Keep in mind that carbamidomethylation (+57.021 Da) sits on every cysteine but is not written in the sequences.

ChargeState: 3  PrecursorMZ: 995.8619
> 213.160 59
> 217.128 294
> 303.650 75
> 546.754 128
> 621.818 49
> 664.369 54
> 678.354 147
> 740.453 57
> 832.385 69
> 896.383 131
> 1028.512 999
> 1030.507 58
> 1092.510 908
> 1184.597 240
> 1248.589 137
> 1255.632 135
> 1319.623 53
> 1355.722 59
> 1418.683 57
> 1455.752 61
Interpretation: AALKSGLVESGDNIVIVAGVPVGSGGTNTM[+15.9949]R
Confidence: 0.90
Alternatives: nothing close
Modifications: oxidation on M30 | Calculated monoisotopic mass: 2984.5601 Da | Backbone bonds with an ion: 8 of 30 | Measured neutral mass: 2984.564 Da | Residues the ladder does not order: A1-V8, E9-N13, V15-I16, G19-V20, P21-V22, G23-R31
Peaks accounted for:
- 1092.510: y(11)
- 1184.597: y(13)-CH4SO
- 678.354: b(14)²⁺
- 1248.589: y(13)
- 1255.632: y(14)-CH4SO
- 896.383: y(9)
- 546.754: y(11)²⁺
- 832.385: y(9)-CH4SO
- 1355.722: b(14)
- 740.453: b(8)
- 1418.683: y(15)
- 1319.623: y(14)
- 621.818: b(13)²⁺

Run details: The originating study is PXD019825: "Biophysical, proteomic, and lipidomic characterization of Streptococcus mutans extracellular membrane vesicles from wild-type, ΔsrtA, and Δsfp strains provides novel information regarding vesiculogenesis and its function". Species sampled: Streptococcus mutans serotype C. Recorded for this sample: material: cytoplasmic membrane; medium: Terleckyj defined medium; genotype: srtA deletion. Enzyme: trypsin. The instrument in this experiment was Q Exactive HF.